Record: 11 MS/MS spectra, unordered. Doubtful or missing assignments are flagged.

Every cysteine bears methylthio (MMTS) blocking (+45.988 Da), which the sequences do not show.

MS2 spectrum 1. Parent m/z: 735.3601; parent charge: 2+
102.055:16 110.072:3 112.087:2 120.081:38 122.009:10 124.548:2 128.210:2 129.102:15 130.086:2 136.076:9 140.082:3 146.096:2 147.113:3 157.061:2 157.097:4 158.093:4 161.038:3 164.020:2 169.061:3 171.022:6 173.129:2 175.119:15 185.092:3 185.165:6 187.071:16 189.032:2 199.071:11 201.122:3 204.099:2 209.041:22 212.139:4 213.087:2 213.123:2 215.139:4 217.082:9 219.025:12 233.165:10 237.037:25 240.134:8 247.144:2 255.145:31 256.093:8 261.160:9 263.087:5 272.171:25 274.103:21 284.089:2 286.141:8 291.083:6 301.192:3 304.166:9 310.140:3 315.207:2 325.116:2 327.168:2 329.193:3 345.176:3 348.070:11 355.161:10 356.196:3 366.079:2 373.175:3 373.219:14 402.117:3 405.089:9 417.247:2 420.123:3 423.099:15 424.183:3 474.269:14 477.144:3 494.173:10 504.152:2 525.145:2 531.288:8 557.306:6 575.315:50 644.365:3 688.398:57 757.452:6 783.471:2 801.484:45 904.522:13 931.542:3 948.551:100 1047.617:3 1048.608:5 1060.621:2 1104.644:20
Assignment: CSEGVFLLTTTPR - almost certain
Formula: C63H104N16O20S2
Share of listed intensity explained: 79%
Source protein: Splicing factor, proline- and glutamine-rich (SFPQ, P23246)
Interpreted peaks:
- 175.119: y1
- 272.171: y2
- 373.219: y3
- 474.269: y4
- 575.315: y5
- 688.398: y6
- 801.484: y7
- 948.551: y8
- 1047.617: y9
- 1104.644: y10
- 237.037: b2
- 366.079: b3
- 423.099: b4
- 158.093: y1-17
- 255.145: y2-17
- 356.196: y3-17
- 557.306: y5-18
- 783.471: y7-18
- 219.025: b2-18
- 348.070: b3-18
- 405.089: b4-18
- 504.152: b5-18
- 122.009: a1
- 209.041: a2
- 129.102: internal GV-28
- 157.097: internal GV
- 169.061: internal EG-18
- 187.071: internal EG
- 199.071: internal SE-18
- 215.139: internal LT
- 217.082: internal SE
- 233.165: internal FL-28
- 247.144: internal VF
- 256.093: internal SEG-18
- 261.160: internal FL
- 274.103: internal SEG
- 286.141: internal EGV
- 304.166: internal GVF
- 417.247: internal GVFL
- 102.055: imm(E)
- 112.087: imm(R-17)
- 120.081: imm(F)

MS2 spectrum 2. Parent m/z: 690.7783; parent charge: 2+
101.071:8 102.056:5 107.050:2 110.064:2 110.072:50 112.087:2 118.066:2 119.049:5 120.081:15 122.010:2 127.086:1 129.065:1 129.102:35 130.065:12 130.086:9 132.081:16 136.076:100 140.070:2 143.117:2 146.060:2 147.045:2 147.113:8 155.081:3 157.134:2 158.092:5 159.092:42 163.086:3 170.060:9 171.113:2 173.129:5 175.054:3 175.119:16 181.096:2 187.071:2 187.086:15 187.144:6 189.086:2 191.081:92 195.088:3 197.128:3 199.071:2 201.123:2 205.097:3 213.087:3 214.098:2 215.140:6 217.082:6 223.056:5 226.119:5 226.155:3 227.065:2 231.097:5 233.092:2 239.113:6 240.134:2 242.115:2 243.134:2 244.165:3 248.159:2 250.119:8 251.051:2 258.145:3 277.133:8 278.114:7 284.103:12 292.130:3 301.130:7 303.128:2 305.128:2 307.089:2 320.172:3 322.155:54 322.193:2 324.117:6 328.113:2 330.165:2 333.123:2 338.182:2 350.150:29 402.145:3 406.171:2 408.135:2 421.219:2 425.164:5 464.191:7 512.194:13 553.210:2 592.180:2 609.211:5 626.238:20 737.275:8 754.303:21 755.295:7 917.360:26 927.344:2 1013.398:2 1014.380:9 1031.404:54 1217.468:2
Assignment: YWNYQNSTCR - almost certain
Formula: C59H81N17O18S2
Share of listed intensity explained: 53%
Interpreted peaks:
- 175.119: y1
- 324.117: y2
- 425.164: y3
- 512.194: y4
- 626.238: y5
- 754.303: y6
- 917.360: y7
- 1031.404: y8
- 1217.468: y9
- 350.150: b2
- 464.191: b3
- 158.092: y1-17
- 307.089: y2-17
- 408.135: y3-17
- 609.211: y5-17
- 737.275: y6-17
- 1013.398: y8-18
- 1014.380: y8-17
- 322.155: a2
- 189.086: internal ST
- 223.056: internal TC-28
- 250.119: internal NY-28
- 251.051: internal TC
- 278.114: internal NY
- 292.130: internal YQ
- 301.130: internal WN
- 303.128: internal NST
- 406.171: internal NYQ
- 101.071: imm(Q)
- 112.087: imm(R-17)
- 136.076: imm(Y)
- 159.092: imm(W)

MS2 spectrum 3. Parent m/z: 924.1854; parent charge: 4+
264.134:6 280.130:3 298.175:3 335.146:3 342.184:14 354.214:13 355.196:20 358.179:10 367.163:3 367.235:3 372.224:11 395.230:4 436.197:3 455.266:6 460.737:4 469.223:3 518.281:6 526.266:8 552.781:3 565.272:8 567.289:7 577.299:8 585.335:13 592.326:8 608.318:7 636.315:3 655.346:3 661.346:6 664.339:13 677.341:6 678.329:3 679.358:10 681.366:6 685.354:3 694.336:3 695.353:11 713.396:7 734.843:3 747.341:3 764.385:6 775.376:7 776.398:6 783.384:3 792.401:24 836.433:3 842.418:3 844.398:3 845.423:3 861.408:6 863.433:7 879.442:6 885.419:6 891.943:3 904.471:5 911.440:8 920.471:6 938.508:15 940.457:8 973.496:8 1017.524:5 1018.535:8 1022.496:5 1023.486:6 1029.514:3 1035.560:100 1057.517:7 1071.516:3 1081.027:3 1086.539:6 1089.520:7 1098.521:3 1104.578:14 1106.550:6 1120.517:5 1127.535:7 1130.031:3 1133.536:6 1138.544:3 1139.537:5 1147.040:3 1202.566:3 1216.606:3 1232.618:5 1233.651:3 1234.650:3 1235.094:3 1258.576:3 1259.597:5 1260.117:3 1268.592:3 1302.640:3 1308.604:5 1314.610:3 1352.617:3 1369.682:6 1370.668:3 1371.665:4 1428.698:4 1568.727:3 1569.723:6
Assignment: EAPSPLM[+15.9949]IHSPQMSQFQSLTHQS[+79.9663]PPQQNVQPK - more likely than not; alternatively EAPSPLMIHSPQM[+15.9949]SQFQSLTHQS[+79.9663]PPQQNVQPK - less likely
Source protein: Bromodomain-containing protein 4 (BRD4, O60885)
Interpreted peaks under the best match:
- 372.224: y3
- 585.335: y5
- 713.396: y6
- 938.508: y8
- 1035.560: y9
- 518.281: y9^2+
- 1202.566: y10
- 1568.727: y13
- 1022.496: y17^2+
- 1130.031: y19^2+
- 1259.597: y21^2+
- 1071.516: y27^3+
- 354.214: y3-18
- 355.196: y3-17
- 1018.535: y9-17
- 1104.578: y10-98
- 1232.618: y11-98
- 1369.682: y12-98
- 685.354: y12-98^2+
- 940.457: y16-17^2+
- 973.496: y17-98^2+
- 1081.027: y19-98^2+
- 1302.640: y23-98^2+
- 280.130: b3-18
- 367.163: b4-18
- 577.299: b6-18
- 298.175: internal SPL
- 358.179: internal PLM[+15.9949]
- 395.230: internal PSPL
- 565.272: internal PPQQN
- 567.289: internal PQQNV
- 655.346: internal PSPLM[+15.9949]I
- 664.339: internal PPQQNV
- 695.353: internal PLM[+15.9949]IHS

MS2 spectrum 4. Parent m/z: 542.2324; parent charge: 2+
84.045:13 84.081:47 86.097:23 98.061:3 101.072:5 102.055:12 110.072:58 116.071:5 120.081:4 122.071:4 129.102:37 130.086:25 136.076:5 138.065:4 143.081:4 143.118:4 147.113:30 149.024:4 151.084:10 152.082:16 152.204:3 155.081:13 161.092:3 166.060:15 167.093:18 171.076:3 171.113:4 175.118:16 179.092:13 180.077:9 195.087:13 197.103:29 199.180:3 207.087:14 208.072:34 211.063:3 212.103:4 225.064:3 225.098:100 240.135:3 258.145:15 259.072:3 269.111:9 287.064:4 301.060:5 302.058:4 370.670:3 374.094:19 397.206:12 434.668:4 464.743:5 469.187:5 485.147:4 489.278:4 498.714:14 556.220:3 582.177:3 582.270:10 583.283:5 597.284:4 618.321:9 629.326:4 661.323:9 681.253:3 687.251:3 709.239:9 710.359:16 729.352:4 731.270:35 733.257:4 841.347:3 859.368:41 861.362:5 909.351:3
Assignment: SHCIAEVEK, carrying a sodium ion in place of a proton (+21.982 Da) at an undetermined site - highly likely
Source protein: Albumin (ALB, P02769)
Interpreted peaks:
- 147.113: y1
- 397.206: y3
- 597.284: y5
- 710.359: y6
- 859.368: y7
- 498.714: y8^2+
- 225.098: b2
- 374.094: b3
- 687.251: b6
- 129.102: y1-18
- 130.086: y1-17
- 841.347: y7-18
- 207.087: b2-18
- 197.103: a2
- 287.064: internal HC
- 84.045: imm(E-18)
- 84.081: imm(K-17)
- 86.097: imm(L/I)
- 102.055: imm(E)
- 110.072: imm(H)

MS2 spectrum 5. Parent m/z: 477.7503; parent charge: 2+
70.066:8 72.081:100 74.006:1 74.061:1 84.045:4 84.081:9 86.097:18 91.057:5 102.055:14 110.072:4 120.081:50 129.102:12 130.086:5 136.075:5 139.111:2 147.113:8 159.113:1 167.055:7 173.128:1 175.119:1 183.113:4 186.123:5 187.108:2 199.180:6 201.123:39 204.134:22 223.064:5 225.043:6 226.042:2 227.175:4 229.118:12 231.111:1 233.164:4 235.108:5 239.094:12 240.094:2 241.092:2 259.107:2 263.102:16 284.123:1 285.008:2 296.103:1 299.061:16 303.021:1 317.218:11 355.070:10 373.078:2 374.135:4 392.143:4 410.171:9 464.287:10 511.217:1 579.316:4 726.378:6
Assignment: VEFDFLGK - almost certain
Formula: C46H67N9O13
Share of listed intensity explained: 75%
Interpreted peaks:
- 147.113: y1
- 204.134: y2
- 317.218: y3
- 464.287: y4
- 579.316: y5
- 726.378: y6
- 229.118: b2
- 129.102: y1-18
- 130.086: y1-17
- 186.123: y2-18
- 187.108: y2-17
- 201.123: a2
- 235.108: internal FD-28
- 263.102: internal FD
- 374.135: internal EFD-18
- 392.143: internal EFD
- 410.171: internal FDF
- 72.081: imm(V)
- 84.045: imm(E-18)
- 84.081: imm(K-17)
- 86.097: imm(L/I)
- 102.055: imm(E)
- 120.081: imm(F)

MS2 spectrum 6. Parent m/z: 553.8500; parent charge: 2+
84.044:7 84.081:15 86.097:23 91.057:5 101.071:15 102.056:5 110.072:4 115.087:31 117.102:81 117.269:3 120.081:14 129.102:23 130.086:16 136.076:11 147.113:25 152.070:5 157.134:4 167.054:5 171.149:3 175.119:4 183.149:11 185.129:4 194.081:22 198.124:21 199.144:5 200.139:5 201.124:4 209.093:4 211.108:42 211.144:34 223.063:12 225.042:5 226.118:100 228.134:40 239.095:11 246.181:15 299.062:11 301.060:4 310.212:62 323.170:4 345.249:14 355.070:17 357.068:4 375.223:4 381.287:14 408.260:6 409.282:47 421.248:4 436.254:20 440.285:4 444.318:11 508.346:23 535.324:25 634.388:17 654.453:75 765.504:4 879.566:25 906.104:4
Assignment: VQPQPLVVVK - almost certain
Formula: C52H91N13O13
Share of listed intensity explained: 53%
Source protein: Bromodomain-containing protein 4 (BRD4, O60885)
Interpreted peaks:
- 147.113: y1
- 246.181: y2
- 345.249: y3
- 444.318: y4
- 654.453: y6
- 879.566: y8
- 440.285: y8^2+
- 228.134: b2
- 129.102: y1-18
- 130.086: y1-17
- 211.108: b2-17
- 200.139: a2
- 310.212: internal PLV
- 323.170: internal PQP
- 409.282: internal PLVV
- 436.254: internal PQPL
- 508.346: internal PLVVV
- 535.324: internal PQPLV
- 634.388: internal PQPLVV
- 84.044: imm(Q-17)
- 84.081: imm(K-17)
- 86.097: imm(L/I)
- 101.071: imm(Q)

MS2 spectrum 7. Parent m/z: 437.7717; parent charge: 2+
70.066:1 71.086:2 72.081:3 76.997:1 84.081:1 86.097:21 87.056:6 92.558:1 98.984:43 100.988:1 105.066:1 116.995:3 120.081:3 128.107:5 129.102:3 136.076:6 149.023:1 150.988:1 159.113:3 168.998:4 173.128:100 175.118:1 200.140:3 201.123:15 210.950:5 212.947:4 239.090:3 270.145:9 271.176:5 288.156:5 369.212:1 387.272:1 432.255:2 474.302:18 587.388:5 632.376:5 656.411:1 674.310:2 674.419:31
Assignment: SLSITVVR - highly likely
Formula: C38H71N11O12
Share of listed intensity explained: 64%
Source protein: FERM and PDZ domain-containing protein 1 (FRMPD1, Q5SYB0)
Interpreted peaks:
- 175.118: y1
- 474.302: y4
- 587.388: y5
- 674.419: y6
- 201.123: b2
- 288.156: b3
- 656.411: y6-18
- 270.145: b3-18
- 173.128: a2
- 72.081: imm(V)
- 86.097: imm(L/I)

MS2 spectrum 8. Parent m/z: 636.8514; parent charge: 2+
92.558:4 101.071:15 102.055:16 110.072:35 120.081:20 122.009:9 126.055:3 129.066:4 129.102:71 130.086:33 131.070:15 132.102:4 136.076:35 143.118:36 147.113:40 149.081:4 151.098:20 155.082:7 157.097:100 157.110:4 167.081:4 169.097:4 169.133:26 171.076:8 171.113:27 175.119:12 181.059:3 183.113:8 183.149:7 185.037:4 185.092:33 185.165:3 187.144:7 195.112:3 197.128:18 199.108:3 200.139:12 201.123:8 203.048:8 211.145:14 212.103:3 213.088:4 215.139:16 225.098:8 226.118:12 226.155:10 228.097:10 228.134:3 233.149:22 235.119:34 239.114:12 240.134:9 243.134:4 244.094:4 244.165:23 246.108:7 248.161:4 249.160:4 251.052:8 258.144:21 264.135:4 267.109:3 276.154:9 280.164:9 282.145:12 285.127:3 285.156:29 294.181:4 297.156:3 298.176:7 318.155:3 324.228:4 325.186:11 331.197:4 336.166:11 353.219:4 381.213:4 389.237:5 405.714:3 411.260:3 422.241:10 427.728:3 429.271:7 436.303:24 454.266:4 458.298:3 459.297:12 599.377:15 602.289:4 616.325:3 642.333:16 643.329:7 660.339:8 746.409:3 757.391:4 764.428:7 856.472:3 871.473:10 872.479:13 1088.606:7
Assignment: SPPVQPHTPVTI - more likely than not
Interpreted peaks:
- 132.102: y1
- 233.149: y2
- 429.271: y4
- 764.428: y7
- 1088.606: y10
- 185.092: b2
- 282.145: b3
- 381.213: b4
- 215.139: y2-18
- 411.260: y4-18
- 325.186: y6-18^2+
- 167.081: b2-18
- 264.135: b3-18
- 157.097: a2
- 353.219: a4
- 280.164: internal TPV-18
- 294.181: internal PPV
- 298.176: internal TPV
- 318.155: internal PHT-18
- 336.166: internal PHT
- 422.241: internal PPVQ
- 101.071: imm(Q)
- 110.072: imm(H)

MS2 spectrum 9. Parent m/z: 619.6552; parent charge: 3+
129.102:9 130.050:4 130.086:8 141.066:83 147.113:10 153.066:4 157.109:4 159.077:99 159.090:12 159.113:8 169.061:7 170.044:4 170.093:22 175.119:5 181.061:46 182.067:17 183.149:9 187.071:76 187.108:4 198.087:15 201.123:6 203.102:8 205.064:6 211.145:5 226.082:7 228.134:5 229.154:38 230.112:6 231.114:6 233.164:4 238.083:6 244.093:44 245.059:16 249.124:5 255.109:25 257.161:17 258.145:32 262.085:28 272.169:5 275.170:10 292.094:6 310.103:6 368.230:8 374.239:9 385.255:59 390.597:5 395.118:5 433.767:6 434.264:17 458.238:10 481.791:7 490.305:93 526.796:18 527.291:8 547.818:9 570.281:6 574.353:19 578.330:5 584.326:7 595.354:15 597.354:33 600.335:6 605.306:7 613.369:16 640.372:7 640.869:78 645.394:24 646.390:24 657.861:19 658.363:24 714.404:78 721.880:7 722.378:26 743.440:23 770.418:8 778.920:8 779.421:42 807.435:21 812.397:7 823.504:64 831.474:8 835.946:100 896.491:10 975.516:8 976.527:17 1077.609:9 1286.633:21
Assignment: GEGGEFSVDRPIIDRPI - almost certain
Formula: C81H129N23O27
Share of listed intensity explained: 52%
Source protein: SERPINE1 mRNA-binding protein 1 (SERBP1, Q8NC51)
Interpreted peaks:
- 229.154: y2
- 385.255: y3
- 613.369: y5
- 823.504: y7
- 490.305: y8^2+
- 547.818: y9^2+
- 597.354: y10^2+
- 640.869: y11^2+
- 714.404: y12^2+
- 778.920: y13^2+
- 807.435: y14^2+
- 835.946: y15^2+
- 187.071: b2
- 244.093: b3
- 211.145: y2-18
- 368.230: y3-17
- 595.354: y5-18
- 481.791: y8-17^2+
- 1077.609: y9-17
- 770.418: y13-17^2+
- 169.061: b2-18
- 226.082: b3-18
- 159.077: a2
- 159.113: internal SV-28
- 187.108: internal SV
- 458.238: internal SVDR

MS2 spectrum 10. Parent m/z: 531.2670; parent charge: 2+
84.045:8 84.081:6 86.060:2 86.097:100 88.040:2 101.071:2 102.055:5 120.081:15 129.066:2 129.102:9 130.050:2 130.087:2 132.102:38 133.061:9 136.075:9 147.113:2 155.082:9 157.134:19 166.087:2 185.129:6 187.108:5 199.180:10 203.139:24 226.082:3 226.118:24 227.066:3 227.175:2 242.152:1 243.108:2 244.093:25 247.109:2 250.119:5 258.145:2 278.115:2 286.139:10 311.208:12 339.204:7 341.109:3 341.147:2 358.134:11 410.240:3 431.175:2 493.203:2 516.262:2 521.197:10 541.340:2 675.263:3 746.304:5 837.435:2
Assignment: DQNYPGAIAI - almost certain
Formula: C47H72N12O16
Share of listed intensity explained: 71%
Source protein: Protease 1 (P15636)
Interpreted peaks:
- 132.102: y1
- 203.139: y2
- 541.340: y6
- 244.093: b2
- 358.134: b3
- 521.197: b4
- 675.263: b6
- 746.304: b7
- 185.129: y2-18
- 226.082: b2-18
- 227.066: b2-17
- 341.109: b3-17
- 88.040: a1
- 493.203: a4
- 129.066: internal GA
- 155.082: internal PG
- 226.118: internal PGA
- 242.152: internal GAI
- 243.108: internal QN
- 250.119: internal NY-28
- 278.115: internal NY
- 339.204: internal PGAI
- 410.240: internal PGAIA
- 84.045: imm(Q-17)
- 86.097: imm(L/I)
- 101.071: imm(Q)
- 136.075: imm(Y)

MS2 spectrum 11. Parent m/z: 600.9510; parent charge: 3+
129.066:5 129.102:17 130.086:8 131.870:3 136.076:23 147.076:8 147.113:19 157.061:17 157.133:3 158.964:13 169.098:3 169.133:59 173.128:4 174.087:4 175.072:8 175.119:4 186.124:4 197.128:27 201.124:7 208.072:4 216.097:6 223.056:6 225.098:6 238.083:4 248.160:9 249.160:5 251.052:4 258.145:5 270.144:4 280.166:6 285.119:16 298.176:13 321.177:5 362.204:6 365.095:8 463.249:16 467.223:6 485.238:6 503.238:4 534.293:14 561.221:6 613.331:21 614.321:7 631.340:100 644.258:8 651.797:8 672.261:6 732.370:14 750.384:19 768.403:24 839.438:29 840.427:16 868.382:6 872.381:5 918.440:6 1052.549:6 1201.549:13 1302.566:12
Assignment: SSQPVTCNVAHPATNTK - almost certain
Formula: C73H121N23O26S2
Share of listed intensity explained: 75%
Interpreted peaks:
- 147.113: y1
- 248.160: y2
- 362.204: y3
- 463.249: y4
- 534.293: y5
- 631.340: y6
- 768.403: y7
- 839.438: y8
- 1052.549: y10
- 1201.549: y11
- 651.797: y12^2+
- 175.072: b2
- 129.102: y1-18
- 130.086: y1-17
- 613.331: y6-18
- 614.321: y6-17
- 750.384: y7-18
- 157.061: b2-18
- 285.119: b3-18
- 147.076: a2
- 169.098: internal PA
- 169.133: internal PV-28
- 173.128: internal VT-28
- 197.128: internal PV
- 201.124: internal VT
- 216.097: internal SQ
- 223.056: internal TC-28
- 251.052: internal TC
- 270.144: internal PAT
- 280.166: internal PVT-18
- 298.176: internal PVT
- 365.095: internal TCN
- 485.238: internal PATNT

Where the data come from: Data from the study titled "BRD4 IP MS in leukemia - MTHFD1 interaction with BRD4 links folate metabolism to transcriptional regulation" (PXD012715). The sample comes from Homo sapiens. Sample details: strain: MV4-11; material: nuclear extract of leukemia cells; treatment: anti-BRD4 pull-down; extract: BRD4 immunopurification, on-bead digest. Peptides were generated by digestion with trypsin. Precursors were fragmented using HCD; instrument: Q Exactive.